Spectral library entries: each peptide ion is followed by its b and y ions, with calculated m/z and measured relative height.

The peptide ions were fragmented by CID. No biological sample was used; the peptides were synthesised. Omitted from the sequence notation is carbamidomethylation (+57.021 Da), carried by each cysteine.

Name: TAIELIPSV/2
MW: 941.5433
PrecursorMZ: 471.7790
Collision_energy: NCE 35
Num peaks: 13
173.092 2 b2
205.118 1 y2
286.176 1 b3
302.171 98 y3
415.219 19 b4
415.255 19 y4
528.303 18 b5
528.339 18 y5
641.387 100 b6
657.382 1 y6
738.440 2 b7
770.466 2 y7
825.472 6 b8

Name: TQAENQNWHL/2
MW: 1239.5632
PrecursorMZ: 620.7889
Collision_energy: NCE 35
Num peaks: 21
230.114 31 b2
269.161 11 y2
301.151 12 b3
349.174 1 y5++
406.196 1 y6++
430.193 9 b4
455.240 11 y3
506.236 4 y8++
544.236 5 b5
555.242 17 b9++
569.283 26 y4
570.265 12 y9++
672.295 7 b6
697.342 9 y5
786.338 3 b7
811.385 32 y6
940.427 24 y7
972.417 4 b8
1011.464 100 y8
1109.476 1 b9
1139.523 1 y9

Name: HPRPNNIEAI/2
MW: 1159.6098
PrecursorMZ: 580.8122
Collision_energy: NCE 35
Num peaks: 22
203.139 2 y2
235.119 6 b2
332.182 1 y3
358.683 4 b6++
391.220 1 b3
415.225 17 b7++
445.266 1 y4
463.756 1 y8++
479.746 74 b8++
488.273 20 b4
512.283 14 y9++
515.265 100 b9++
559.309 2 y5
602.316 1 b5
673.352 1 y6
716.359 3 b6
770.404 5 y7
829.443 9 b7
926.505 5 y8
958.485 7 b8
1023.558 15 y9
1029.522 4 b9

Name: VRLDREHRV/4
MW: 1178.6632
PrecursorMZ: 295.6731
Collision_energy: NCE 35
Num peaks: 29
118.086 1 y1
128.592 2 b2++
137.597 1 y2++
137.754 1 y3+++
180.768 1 y4+++
185.134 2 b3++
206.127 3 y3++
214.134 1 b5+++
232.802 12 y5+++
242.648 1 b4++
256.177 8 b2
257.149 2 b6+++
271.144 4 y6+++
274.187 5 y2
302.835 1 b7+++
308.839 5 y7+++
320.698 1 b5++
348.699 6 y5++
354.869 18 b8+++
360.872 100 y8+++
369.261 1 b3
385.219 5 b6++
406.212 13 y6++
411.246 3 y3
453.749 2 b7++
462.754 14 y7++
484.288 4 b4
540.289 1 y4
640.389 1 b5

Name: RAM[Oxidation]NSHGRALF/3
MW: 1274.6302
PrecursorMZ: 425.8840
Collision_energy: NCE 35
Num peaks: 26
166.086 22 y1
188.094 1 b3++
228.146 2 b2
245.116 2 b4++
279.170 5 y2
288.632 10 b5++
350.698 49 y6++
357.161 21 b6++
375.181 9 b3
385.672 5 b7++
394.214 20 y7++
451.236 1 y8++
463.722 6 b8++
489.224 17 b4
499.241 15 b9++
506.309 3 y4
524.753 4 y9++
555.783 55 b10++
560.272 3 y10++
563.330 100 y5
576.256 25 b5
700.389 28 y6
713.315 1 b6
770.336 1 b7
787.421 1 y7
901.464 1 y8

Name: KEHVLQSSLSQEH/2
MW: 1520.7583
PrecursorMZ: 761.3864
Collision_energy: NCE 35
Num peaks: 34
258.145 3 b2
285.119 6 y2
368.211 1 b6++
394.183 4 y7++
395.204 13 b3
413.178 3 y3
455.243 1 b8++
458.212 2 y8++
494.272 30 b4
500.210 30 y4
511.785 1 b9++
514.754 1 y9++
555.301 1 b10++
564.288 1 y10++
607.356 36 b5
613.294 11 y5
619.330 6 b11++
632.818 73 y11++
683.852 22 b12++
697.339 26 y12++
700.326 26 y6
735.415 36 b6
787.358 59 y7
822.447 14 b7
909.479 9 b8
915.417 22 y8
1022.563 31 b9
1028.501 100 y9
1109.595 21 b10
1127.569 31 y10
1237.654 20 b11
1264.628 12 y11
1366.696 61 b12
1393.671 3 y12

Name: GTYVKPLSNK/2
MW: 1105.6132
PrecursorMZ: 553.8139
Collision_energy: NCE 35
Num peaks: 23
159.076 1 b2
261.156 8 y2
275.155 1 b5++
279.666 1 y5++
322.140 27 b3
343.713 5 y6++
348.188 18 y3
380.224 1 b7++
393.248 25 y7++
421.208 24 b4
461.272 4 y4
474.779 100 y8++
480.761 1 b9++
525.303 13 y9++
558.325 58 y5
646.356 2 b6
686.420 94 y6
759.440 8 b7
785.488 51 y7
846.472 7 b8
948.551 17 y8
960.515 11 b9
1049.599 1 y9

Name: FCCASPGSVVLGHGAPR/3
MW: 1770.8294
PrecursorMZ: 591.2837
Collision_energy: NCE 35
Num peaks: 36
172.108 1 y3++
175.119 1 y1
269.148 1 y5++
272.172 2 y2
297.659 1 y6++
308.106 13 b2
343.209 1 y3
400.230 3 y4
403.735 1 y8++
453.269 1 y9++
468.137 6 b3
525.296 5 y11++
537.289 4 y5
539.174 3 b4
573.823 24 y12++
594.311 1 y6
617.339 23 y13++
626.206 2 b5
652.857 27 y14++
686.810 2 b13++
707.395 3 y7
715.321 2 b14++
732.872 100 y15++
780.280 2 b7
799.366 1 b16++
806.463 2 y8
812.888 1 y16++
867.312 1 b8
905.532 1 y9
966.381 1 b9
992.564 1 y10
1065.449 1 b10
1146.638 1 y12
1178.533 1 b11
1233.670 1 y13
1235.555 1 b12

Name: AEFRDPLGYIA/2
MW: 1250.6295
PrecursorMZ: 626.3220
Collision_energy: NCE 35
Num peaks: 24
201.087 1 b2
203.139 5 y2
310.145 1 b5++
348.155 1 b3
366.202 1 y3
415.214 1 b7++
423.224 2 y4
443.725 1 b8++
452.748 1 y8++
504.257 2 b4
525.256 46 b9++
536.308 1 y5
581.798 100 b10++
590.803 1 y10++
619.283 2 b5
633.361 1 y6
716.336 1 b6
748.388 1 y7
829.420 7 b7
886.442 4 b8
904.489 1 y8
1049.505 36 b9
1051.557 2 y9
1162.589 1 b10

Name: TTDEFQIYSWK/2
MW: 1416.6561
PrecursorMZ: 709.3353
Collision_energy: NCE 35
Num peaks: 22
203.103 3 b2
318.130 6 b3
333.192 14 y2
420.224 81 y3
447.172 17 b4
486.253 1 y7++
550.774 1 y8++
583.287 100 y4
594.241 14 b5
608.288 8 y9++
658.812 9 y10++
696.372 46 y5
722.299 7 b6
824.430 61 y6
835.383 38 b7
971.499 69 y7
998.447 43 b8
1085.479 10 b9
1100.541 22 y8
1215.568 93 y9
1271.558 9 b10
1316.616 1 y10

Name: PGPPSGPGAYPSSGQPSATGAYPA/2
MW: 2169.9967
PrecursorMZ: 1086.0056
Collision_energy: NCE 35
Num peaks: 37
349.187 1 b4
350.171 3 y3
421.208 1 y4
436.219 6 b5
478.230 1 y5
493.241 3 b6
579.277 3 y6
590.293 1 b7
647.315 1 b8
650.314 1 y7
718.352 20 b9
737.346 1 y8
834.399 31 y9
881.415 100 b10
962.458 3 y10
978.468 3 b11
1019.479 4 y11
1065.500 5 b12
1106.511 3 y12
1152.532 6 b13
1193.543 1 y13
1209.553 3 b14
1290.596 68 y14
1337.612 49 b15
1434.665 1 b16
1453.659 12 y15
1521.697 3 b17
1524.697 1 y16
1581.718 1 y17
1592.734 7 b18
1678.771 2 y18
1693.782 4 b19
1735.792 6 y19
1750.803 1 b20
1821.840 10 b21
1822.824 7 y20
1984.904 29 b22